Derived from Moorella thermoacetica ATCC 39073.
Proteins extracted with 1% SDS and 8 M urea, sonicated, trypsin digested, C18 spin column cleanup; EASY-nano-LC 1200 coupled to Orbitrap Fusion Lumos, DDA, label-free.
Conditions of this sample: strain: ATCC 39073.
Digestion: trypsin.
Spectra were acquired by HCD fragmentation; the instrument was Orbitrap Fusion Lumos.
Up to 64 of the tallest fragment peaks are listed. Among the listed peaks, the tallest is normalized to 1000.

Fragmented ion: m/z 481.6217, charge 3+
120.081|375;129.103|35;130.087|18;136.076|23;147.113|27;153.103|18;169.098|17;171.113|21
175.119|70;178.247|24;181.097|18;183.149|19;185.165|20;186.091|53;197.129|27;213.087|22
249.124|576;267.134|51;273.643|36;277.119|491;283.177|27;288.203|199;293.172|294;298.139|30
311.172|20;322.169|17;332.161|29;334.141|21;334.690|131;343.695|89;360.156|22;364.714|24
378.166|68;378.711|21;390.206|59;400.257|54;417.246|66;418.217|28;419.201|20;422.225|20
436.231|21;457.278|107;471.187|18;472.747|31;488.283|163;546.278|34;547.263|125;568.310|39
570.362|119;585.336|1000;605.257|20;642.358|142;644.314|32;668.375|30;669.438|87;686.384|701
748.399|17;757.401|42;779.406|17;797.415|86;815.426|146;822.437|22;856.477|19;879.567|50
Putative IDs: {"QLGHQPLVIGPGVK": "90%"}
Modified residues: none
Error: +1.9 ppm
Bonds covered: 6 of 13
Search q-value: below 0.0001
Neutral mass: 1441.843 Da
Matched peaks:
mz,ion
147.113,y1
400.257,y4
457.278,y5
570.362,y6
879.567,y9
436.231,b4
129.103,y1-H2O
130.087,y1-NH3
418.217,b4-H2O
419.201,b4-NH3
546.278,b5-H2O
547.263,b5-NH3
273.643,b5-H2O 2+
644.314,b6-NH3
322.169,b6-H2O 2+
757.401,b7-NH3
378.711,b7-H2O 2+
856.477,b8-NH3